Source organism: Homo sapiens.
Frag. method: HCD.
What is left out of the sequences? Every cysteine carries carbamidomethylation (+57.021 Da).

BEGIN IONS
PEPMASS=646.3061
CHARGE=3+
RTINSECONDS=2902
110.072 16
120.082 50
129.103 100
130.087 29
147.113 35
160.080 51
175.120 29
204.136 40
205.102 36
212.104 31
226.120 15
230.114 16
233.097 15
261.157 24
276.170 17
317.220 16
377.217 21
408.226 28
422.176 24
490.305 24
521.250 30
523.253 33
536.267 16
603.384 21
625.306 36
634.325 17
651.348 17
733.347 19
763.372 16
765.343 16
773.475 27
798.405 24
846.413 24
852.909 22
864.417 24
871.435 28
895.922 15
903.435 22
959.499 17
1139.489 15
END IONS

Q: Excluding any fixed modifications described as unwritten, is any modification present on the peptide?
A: Yes; oxidation on M7.

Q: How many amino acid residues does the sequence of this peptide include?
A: 15 residues long.

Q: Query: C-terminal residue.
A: Residue: lysine (K).

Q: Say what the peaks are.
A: y1+ = 147.11, y2+ = 261.16, y3+ = 408.23, y4+ = 523.25, y5+ = 651.35, y13++ = 852.91, y14++ = 903.44, b2+ = 233.10, b4+ = 536.27, b9+ = 1139.49, b12++ = 765.34, y1-H2O+ = 129.10, y1-NH3+ = 130.09, y5-NH3+ = 634.33, y14-CH4SO++ = 871.44, a2+ = 205.10, immonium F = 120.08

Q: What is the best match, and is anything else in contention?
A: {"MTFRPTM[+15.9949]EEFKDFNK": "99%"}

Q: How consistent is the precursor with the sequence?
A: Taking 646.3026 as the calculated m/z, the error equals +5.4 ppm.

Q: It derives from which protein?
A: Lysine-specific demethylase 4B (KDM4B, O94953), residues 16 to 30.

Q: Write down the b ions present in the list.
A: b2, b4, b9 and b12.